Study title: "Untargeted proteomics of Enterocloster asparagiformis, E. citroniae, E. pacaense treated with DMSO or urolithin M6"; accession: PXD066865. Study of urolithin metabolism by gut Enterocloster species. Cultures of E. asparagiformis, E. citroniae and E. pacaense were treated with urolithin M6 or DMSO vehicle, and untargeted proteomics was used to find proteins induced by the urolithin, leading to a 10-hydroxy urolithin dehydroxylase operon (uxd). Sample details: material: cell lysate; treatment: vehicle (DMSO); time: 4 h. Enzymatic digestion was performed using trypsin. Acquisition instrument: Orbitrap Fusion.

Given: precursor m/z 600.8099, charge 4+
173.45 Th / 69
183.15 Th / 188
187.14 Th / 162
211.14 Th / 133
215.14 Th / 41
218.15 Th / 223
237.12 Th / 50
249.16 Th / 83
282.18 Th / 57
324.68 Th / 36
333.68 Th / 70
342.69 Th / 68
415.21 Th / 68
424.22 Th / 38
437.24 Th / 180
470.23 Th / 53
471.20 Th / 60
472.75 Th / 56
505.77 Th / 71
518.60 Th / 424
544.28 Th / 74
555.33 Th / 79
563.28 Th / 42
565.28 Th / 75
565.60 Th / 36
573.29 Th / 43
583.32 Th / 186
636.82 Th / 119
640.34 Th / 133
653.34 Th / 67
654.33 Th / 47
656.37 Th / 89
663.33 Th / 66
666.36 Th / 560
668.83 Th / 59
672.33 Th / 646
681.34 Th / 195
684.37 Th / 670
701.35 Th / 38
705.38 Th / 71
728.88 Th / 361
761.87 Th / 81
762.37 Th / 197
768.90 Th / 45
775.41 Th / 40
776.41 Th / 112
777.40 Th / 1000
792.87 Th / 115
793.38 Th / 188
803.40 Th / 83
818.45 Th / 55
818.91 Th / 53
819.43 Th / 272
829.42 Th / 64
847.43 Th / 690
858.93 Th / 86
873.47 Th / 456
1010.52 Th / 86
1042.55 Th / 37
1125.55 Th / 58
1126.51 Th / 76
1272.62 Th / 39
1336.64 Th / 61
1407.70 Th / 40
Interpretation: ERPSITYPLAFDHPGSITAEAK, 0.99
Error: -0.7 ppm
Share of listed intensity explained: 80%
Cleavages seen: 12 of 21
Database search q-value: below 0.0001
Protein match: L-fucose/L-arabinose isomerase family protein (WMQ36_01985, A0ABV1D023)
Protein positions: 347-368
Taxon: Enterocloster hominis
Observed mass: 2399.210 Da
Order not fixed by the main ion series: E1-S4, G15-E20, A21-K22
Labelled peaks:
173.45 Th / 69 "n/a"
183.15 Th / 188 "internal-PL-CO"
187.14 Th / 162 "internal-IT-CO"
211.14 Th / 133 "internal-PL"
215.14 Th / 41 "internal-IT"
218.15 Th / 223 "y(2)"
237.12 Th / 50 "n/a"
249.16 Th / 83 "n/a"
282.18 Th / 57 "internal-PLA"
324.68 Th / 36 "n/a"
333.68 Th / 70 "b(6)-H2O(2+)"
342.69 Th / 68 "b(6)(2+)"
415.21 Th / 68 "b(7)-H2O(2+)"
424.22 Th / 38 "b(7)(2+)"
437.24 Th / 180 "y(9)(2+)"
470.23 Th / 53 "b(4)"
471.20 Th / 60 "internal-AFDH"
472.75 Th / 56 "b(8)(2+)"
505.77 Th / 71 "y(10)(2+)"
518.60 Th / 424 "y(15)(3+)"
544.28 Th / 74 "internal-PLAFD"
555.33 Th / 79 "a(5)"
563.28 Th / 42 "y(11)(2+)"
565.28 Th / 75 "n/a"
565.60 Th / 36 "n/a"
573.29 Th / 43 "n/a"
583.32 Th / 186 "b(5)"
636.82 Th / 119 "y(12)(2+)"
640.34 Th / 133 "n/a"
653.34 Th / 67 "n/a"
654.33 Th / 47 "n/a"
656.37 Th / 89 "n/a"
663.33 Th / 66 "y(13)-H2O(2+)"
666.36 Th / 560 "b(6)-H2O"
668.83 Th / 59 "n/a"
672.33 Th / 646 "y(13)(2+)"
681.34 Th / 195 "internal-PLAFDH"
684.37 Th / 670 "b(6)"
701.35 Th / 38 "n/a"
705.38 Th / 71 "n/a"
728.88 Th / 361 "y(14)(2+)"
761.87 Th / 81 "n/a"
762.37 Th / 197 "n/a"
768.90 Th / 45 "n/a"
775.41 Th / 40 "n/a"
776.41 Th / 112 "y(8)"
777.40 Th / 1000 "y(15)(2+)"
792.87 Th / 115 "n/a"
793.38 Th / 188 "n/a"
803.40 Th / 83 "n/a"
818.45 Th / 55 "n/a"
818.91 Th / 53 "n/a"
819.43 Th / 272 "a(7)"
829.42 Th / 64 "b(7)-H2O"
847.43 Th / 690 "b(7)"
858.93 Th / 86 "y(16)(2+)"
873.47 Th / 456 "y(9)"
1010.52 Th / 86 "y(10)"
1042.55 Th / 37 "n/a"
1125.55 Th / 58 "y(11)"
1126.51 Th / 76 "n/a"
1272.62 Th / 39 "y(12)"
1336.64 Th / 61 "n/a"
1407.70 Th / 40 "n/a"